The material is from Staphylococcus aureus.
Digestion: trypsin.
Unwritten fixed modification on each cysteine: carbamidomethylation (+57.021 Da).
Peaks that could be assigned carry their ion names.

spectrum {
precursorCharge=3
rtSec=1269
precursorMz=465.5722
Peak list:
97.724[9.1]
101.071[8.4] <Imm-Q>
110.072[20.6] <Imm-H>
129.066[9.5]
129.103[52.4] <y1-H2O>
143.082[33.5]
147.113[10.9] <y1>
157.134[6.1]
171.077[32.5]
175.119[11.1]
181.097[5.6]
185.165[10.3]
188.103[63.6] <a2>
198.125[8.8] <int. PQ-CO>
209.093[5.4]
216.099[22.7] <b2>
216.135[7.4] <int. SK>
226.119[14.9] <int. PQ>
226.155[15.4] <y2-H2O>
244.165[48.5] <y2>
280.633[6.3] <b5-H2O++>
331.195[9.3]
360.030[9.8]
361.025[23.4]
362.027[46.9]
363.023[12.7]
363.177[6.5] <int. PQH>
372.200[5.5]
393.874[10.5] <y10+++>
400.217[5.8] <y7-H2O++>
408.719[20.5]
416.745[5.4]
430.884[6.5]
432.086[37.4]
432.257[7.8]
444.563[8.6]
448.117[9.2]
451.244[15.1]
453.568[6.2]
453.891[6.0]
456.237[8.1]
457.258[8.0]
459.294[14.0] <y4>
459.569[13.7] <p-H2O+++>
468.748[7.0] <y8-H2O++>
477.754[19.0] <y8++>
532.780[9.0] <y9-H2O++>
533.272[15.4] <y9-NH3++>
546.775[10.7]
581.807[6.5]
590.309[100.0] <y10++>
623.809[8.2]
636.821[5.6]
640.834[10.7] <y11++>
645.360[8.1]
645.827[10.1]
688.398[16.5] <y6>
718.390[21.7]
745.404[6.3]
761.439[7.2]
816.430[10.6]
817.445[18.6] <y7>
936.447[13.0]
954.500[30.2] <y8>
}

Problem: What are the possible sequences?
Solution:
1) NTPQHETQSKPK (0.99)